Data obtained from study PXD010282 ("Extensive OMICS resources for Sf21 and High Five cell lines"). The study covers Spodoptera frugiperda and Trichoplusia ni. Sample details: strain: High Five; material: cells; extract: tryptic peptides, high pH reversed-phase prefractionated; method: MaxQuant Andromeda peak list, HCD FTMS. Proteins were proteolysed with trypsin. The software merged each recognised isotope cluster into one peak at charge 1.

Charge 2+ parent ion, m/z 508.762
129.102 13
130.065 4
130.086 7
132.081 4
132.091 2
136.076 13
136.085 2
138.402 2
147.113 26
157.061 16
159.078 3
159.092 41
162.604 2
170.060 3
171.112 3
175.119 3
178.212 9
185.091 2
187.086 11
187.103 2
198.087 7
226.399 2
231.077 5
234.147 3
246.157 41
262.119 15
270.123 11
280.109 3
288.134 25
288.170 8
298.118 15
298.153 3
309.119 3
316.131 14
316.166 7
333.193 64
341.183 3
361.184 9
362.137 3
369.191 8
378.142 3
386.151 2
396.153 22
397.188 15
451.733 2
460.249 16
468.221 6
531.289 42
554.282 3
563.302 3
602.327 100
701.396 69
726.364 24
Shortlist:
1. EWVAAVDAR (confidence 99%)
Modified residues: none | Molecular formula: C45H69N13O14 | Calculated mass: 1015.5087 Da | Explained intensity: 55% | Bonds covered: 7 of 8 | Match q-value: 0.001 | Neutral mass: 1015.509 Da | Residues whose order the peaks leave open: E1-W2
Matched peaks: y1 (175.119); y2 (246.157); y3 (361.184); y4 (460.249); y5 (531.289); y6 (602.327); y7 (701.396); b2 (316.131); b2-H2O (298.118); b3-H2O (397.188); b4-H2O (468.221); a2 (288.134); VA internal (171.112); Imm-W (159.092)